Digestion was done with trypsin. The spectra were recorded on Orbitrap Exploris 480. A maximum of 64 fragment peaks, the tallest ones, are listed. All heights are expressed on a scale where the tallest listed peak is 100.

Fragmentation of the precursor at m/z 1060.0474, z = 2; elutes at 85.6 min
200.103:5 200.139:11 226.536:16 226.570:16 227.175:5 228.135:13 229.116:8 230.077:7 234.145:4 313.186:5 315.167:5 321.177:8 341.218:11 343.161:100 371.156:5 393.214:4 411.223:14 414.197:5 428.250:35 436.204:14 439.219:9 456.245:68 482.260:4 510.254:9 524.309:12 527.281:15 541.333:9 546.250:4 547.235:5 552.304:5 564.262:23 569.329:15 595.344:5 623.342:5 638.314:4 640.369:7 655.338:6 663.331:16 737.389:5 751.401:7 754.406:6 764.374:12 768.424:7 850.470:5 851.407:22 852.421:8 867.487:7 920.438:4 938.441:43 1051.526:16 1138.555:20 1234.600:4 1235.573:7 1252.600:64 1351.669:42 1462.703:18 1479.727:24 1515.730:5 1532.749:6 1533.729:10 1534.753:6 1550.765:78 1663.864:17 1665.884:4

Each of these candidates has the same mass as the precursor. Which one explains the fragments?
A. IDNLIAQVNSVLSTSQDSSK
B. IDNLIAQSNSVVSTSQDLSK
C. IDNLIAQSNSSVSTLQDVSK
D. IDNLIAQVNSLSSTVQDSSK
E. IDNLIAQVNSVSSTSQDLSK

D; IDNLIAQVNSLSSTVQDSSK. How many b and y ions does each candidate match? 18 for A, 11 for B, 11 for C, 21 for D and 15 for E.

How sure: 99%
Ions assigned: b3+ (343.161), y15+ (1550.765), b4+ (456.245), y12+ (1252.600), y9+ (938.441), y13+ (1351.669), a4+ (428.250), y14+ (1479.727), y5+ (564.262), y8+ (851.407), y11+ (1138.555), y14-NH3+ (1462.703), y6+ (663.331), y10+ (1051.526), b5+ (569.329), y4+ (436.204), internal NL (228.135), y7+ (764.374), internal NLI (341.218), internal NL-CO (200.139), y15-NH3+ (1533.729), b4-NH3+ (439.219), a5+ (541.333), b2+ (229.116), y3+ (321.177), internal DN (230.077), b8+ (867.487), b7+ (768.424), b6+ (640.369), y12-NH3+ (1235.573), b7-NH3+ (751.401), y15-H2O+ (1532.749), internal AQ (200.103), y5-NH3+ (547.235), internal IAQ (313.186), b8-NH3+ (850.470), b5-NH3+ (552.304), a3+ (315.167), internal LI (227.175), b6-NH3+ (623.342), y2+ (234.145), y5-H2O+ (546.250), y12-H2O+ (1234.600), b16-H2O+ (1665.884), y9-H2O+ (920.438)